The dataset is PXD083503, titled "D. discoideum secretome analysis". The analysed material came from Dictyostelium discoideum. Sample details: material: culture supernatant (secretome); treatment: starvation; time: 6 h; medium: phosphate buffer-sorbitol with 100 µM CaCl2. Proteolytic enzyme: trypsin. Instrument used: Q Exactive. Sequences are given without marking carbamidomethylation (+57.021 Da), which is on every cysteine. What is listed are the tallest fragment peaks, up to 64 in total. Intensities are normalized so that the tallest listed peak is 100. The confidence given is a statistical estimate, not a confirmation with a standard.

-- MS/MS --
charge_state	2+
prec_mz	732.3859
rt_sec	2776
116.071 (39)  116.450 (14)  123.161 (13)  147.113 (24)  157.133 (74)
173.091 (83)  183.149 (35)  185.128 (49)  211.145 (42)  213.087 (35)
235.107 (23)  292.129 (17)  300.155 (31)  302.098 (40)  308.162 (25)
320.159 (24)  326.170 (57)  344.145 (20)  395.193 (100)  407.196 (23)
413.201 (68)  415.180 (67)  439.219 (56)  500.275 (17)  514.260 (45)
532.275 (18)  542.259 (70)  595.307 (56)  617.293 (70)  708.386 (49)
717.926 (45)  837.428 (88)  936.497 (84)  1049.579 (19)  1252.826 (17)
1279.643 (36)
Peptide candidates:
#1 IADDLVELGVYEK: firm, 99%
Precursor mass error: +1.2 ppm
Explained intensity: 46%
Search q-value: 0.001
From protein: Palmitoyl-protein thioesterase 1 (ppt1, Q54N35)
Order taken from the database: I1-A2, G9-V10, Y11-E12
Marked peaks:
y1	147.113
y3	439.219
y5	595.307
y6	708.386
y7	837.428
y8	936.497
y9	1049.579
y11	1279.643
b2	185.128
b3	300.155
b4	415.180
a2	157.133
internal ADD	302.098
internal GVY	320.159
internal DDL	344.145